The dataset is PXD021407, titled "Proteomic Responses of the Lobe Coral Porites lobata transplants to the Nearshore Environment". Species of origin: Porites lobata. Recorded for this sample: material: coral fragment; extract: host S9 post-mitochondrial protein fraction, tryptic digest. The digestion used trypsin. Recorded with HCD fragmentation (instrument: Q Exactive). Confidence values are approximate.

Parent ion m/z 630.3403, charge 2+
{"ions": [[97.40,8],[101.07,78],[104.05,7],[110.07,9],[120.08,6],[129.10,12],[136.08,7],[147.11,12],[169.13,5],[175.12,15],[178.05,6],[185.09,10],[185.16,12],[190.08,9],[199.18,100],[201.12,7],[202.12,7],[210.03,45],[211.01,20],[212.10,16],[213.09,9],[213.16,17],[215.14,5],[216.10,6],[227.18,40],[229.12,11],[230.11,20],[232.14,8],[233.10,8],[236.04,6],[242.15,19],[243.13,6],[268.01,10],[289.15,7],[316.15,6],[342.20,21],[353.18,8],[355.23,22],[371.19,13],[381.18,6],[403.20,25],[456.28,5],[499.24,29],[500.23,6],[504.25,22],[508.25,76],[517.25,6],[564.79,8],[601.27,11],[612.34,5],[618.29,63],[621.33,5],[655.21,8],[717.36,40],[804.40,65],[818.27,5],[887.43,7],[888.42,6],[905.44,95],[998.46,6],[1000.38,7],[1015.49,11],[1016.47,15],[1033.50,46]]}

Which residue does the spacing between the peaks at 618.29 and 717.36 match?
The spacing comes out at 99.07. That corresponds to valine (V), residue mass 99.07.

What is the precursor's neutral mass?
It is 1258.666 Da, since (m/z − 1.00728) × 2 gives that value.

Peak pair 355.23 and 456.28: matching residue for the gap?
Delta = 101.05; match: threonine (T) (residue mass 101.05).

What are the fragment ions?
175.12 y1 +R, 232.14 y2 +G, 403.20 y4 +GN, 504.25 y5 +T, 618.29 y6 +N, 717.36 y7 +V, 804.40 y8 +S, 905.44 y9 +T, 1033.50 y10 +Q, 517.25 y10++, 227.18 b2 +LL, 355.23 b3 +Q, 456.28 b4 +T, 601.27 y6-NH3, 887.43 y9-H2O, 888.42 y9-NH3, 1015.49 y10-H2O, 1016.47 y10-NH3, 508.25 y10-H2O++, 564.79 y11-H2O++, 199.18 a2, 621.33 precursor-H2O++, 202.12 QT-CO internal, 212.10 QT-H2O internal, 216.10 NT internal, 230.11 QT internal, 242.15 LQ internal, 101.07 imm(Q)

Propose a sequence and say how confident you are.
LLQTSVNTGNGR - very strong, 99%

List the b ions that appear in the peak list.
b2, b3 and b4.

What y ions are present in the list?
y1, y2, y4, y5, y6, y7, y8, y9 and y10.

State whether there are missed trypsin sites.
Missed cleavages: none.